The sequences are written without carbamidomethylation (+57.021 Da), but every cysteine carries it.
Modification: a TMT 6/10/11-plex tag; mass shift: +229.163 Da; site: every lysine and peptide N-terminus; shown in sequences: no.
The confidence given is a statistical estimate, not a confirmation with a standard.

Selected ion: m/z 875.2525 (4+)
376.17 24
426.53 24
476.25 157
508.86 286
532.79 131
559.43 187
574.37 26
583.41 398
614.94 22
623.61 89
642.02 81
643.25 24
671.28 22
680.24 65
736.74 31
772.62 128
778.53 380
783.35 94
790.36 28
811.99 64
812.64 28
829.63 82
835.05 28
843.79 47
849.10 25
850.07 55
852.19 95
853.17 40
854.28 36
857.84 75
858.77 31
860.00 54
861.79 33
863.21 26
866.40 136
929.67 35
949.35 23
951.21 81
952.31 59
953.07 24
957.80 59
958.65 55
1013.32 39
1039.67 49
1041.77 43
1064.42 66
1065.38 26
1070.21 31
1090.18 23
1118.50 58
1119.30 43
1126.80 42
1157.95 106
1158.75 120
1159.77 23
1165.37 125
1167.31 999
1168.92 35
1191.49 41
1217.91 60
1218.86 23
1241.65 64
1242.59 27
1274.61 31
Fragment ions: 376.17 is y1, 476.25 is b7^2+, 508.86 is y4^2+, 532.79 is b8^2+, 559.43 is y5^2+, 583.41 is b9^2+, 623.61 is y6^2+, 642.02 is b4, 736.74 is y8^2+, 778.53 is y17^3+, 783.35 is b13-H2O^2+, 852.19 is b6, 853.17 is b6 isotope, 951.21 is b7, 952.31 is b7 isotope, 957.80 is y13^2+, 1013.32 is b18^2+, 1064.42 is b8, 1065.38 is b8 isotope, 1118.50 is y16^2+, 1157.95 is y17-H2O^2+, 1165.37 is b9, 1167.31 is y17^2+
Suggested sequence: GEPEPIVLTPGTYGLSNALLETPWKK (confidence 99%)
Monoisotopic mass: 3496.9790 Da; Error: +0.5 ppm; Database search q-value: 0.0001; Protein: Transport and Golgi organization 2 homolog (Tango2, P54797); Residues: 141-166; Species: Mus musculus; Stretches of unproven order: G1-E4, P5-I6, G11-Y13, G14-A18, P23-K25

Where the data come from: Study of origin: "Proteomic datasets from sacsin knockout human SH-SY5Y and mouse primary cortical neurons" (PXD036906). The sample material stems from Mus musculus. Proteolysis was carried out with trypsin. Precursors were fragmented using CID. Fragments were measured at unit resolution, so match them within 0.5 m/z.